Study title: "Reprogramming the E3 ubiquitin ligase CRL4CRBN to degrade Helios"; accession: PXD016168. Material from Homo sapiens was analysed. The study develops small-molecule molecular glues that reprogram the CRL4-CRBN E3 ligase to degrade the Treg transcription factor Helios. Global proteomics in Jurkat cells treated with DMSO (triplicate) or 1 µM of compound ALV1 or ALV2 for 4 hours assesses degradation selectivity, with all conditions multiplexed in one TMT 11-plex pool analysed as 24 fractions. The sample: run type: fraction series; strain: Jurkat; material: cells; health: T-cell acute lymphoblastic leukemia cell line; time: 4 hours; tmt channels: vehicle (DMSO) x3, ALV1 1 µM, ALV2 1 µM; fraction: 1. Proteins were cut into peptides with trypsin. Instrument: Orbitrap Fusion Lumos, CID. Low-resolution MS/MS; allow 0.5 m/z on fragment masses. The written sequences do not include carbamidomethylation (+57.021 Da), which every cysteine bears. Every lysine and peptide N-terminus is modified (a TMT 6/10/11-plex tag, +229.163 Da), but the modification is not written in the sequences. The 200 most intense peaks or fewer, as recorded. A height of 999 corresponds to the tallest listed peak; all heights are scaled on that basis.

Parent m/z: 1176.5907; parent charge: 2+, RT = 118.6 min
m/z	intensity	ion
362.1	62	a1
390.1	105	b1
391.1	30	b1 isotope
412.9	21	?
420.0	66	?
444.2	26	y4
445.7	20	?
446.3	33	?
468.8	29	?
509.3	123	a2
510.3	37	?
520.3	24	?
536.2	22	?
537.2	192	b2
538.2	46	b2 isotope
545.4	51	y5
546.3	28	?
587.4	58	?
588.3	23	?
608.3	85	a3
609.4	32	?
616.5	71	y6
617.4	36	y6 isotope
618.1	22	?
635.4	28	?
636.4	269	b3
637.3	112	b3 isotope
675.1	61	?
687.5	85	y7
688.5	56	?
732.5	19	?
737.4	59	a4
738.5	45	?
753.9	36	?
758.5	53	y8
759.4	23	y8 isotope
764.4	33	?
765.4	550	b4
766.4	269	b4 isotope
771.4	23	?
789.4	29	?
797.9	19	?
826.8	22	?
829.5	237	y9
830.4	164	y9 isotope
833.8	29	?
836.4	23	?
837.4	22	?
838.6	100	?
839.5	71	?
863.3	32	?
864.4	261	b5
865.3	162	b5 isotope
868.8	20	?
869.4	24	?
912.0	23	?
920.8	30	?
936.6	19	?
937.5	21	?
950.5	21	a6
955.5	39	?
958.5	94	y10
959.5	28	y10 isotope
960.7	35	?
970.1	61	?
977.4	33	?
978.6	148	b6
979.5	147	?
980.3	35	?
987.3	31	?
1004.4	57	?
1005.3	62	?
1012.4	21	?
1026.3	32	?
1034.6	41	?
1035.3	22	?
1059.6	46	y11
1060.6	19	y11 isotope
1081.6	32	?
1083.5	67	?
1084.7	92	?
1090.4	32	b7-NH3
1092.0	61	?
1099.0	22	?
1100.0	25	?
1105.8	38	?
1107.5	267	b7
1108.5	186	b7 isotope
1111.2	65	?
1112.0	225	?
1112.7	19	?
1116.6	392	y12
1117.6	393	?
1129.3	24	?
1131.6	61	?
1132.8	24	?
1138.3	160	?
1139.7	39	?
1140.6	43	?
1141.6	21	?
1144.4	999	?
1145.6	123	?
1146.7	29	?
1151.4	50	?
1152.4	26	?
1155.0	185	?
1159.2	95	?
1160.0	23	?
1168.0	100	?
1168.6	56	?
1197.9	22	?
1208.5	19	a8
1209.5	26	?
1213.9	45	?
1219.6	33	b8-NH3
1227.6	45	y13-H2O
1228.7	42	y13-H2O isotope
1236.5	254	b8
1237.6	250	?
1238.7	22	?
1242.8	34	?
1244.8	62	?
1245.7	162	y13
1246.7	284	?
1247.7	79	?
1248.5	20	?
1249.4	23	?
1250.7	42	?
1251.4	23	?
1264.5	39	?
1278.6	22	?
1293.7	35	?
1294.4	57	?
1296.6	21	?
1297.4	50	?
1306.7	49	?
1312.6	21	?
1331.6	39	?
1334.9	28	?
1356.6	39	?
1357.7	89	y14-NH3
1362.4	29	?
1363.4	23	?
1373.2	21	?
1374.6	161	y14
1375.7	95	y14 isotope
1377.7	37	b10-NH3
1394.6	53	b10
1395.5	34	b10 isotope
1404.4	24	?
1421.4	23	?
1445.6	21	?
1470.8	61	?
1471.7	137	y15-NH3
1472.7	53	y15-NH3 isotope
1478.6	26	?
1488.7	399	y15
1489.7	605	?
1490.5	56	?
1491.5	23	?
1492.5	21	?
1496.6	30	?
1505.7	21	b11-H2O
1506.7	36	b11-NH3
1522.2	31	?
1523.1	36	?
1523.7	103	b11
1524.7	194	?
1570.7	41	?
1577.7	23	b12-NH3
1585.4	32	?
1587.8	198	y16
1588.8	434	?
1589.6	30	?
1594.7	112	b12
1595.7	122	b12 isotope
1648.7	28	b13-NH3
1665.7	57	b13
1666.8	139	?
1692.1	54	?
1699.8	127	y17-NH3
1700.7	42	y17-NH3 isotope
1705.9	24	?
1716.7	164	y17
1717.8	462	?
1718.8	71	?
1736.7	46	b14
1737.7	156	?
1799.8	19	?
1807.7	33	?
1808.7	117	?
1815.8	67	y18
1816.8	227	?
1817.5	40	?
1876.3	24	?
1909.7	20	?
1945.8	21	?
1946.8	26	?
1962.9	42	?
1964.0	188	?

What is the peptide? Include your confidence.
CFVEVNEEGTEAAAATAVVR
Reliability: near certain, 99%

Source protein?
Serpin B8 (SERPINB8, P50452), residues 317 to 336.

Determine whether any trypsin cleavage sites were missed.
None were missed.